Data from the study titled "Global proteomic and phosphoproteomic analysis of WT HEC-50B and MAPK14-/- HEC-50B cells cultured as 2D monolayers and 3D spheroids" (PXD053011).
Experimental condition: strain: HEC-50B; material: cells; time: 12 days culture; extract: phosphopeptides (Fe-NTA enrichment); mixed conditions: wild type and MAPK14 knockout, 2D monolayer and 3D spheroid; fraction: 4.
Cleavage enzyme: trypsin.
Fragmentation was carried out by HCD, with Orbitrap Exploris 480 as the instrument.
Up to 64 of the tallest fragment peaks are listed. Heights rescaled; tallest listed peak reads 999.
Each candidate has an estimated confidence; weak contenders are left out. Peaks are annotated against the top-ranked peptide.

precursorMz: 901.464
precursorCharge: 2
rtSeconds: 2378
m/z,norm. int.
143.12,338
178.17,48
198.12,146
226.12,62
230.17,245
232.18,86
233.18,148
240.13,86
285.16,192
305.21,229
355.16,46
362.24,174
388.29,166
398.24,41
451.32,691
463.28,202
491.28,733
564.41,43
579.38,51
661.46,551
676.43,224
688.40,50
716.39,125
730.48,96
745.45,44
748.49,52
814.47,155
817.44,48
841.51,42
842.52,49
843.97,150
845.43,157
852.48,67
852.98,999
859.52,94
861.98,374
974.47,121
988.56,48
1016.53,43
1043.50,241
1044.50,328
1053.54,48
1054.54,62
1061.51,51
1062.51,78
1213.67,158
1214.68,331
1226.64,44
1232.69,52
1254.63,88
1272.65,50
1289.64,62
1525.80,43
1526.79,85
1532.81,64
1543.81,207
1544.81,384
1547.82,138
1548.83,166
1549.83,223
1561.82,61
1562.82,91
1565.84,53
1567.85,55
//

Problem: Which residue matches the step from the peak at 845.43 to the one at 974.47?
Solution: They sit 129.04 apart, and that matches glutamate (E) (residue mass 129.04).

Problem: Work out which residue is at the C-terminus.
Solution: Lysine, symbol K.

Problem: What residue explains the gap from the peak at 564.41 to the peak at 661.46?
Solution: Here the gap is 97.05, a match for proline (P) with its residue mass of 97.05.

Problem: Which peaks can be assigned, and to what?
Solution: intact tag 305.21; int. EPQ 355.16; b1 362.24; y1 451.32; a2 463.28; b2 491.28; y2 564.41; y3 661.46; a4 688.40; b4 716.39; y4-H3PO4 730.48; a5 817.44; b5 845.43; prec-H3PO4^2+ 852.48; y5-H3PO4 859.52; b6 974.47; y6-H3PO4 988.56; b7-H3PO4 1043.50; y8-H3PO4 1213.67

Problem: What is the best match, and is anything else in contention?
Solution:
1) (+304.21)-GEPQEES(+79.97)PLK(+304.21) | confident, 99%

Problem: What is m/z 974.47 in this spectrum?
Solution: The ion at m/z 974.47 is b6, corresponding to the first 6 residues (GEPQEE), charge 1+.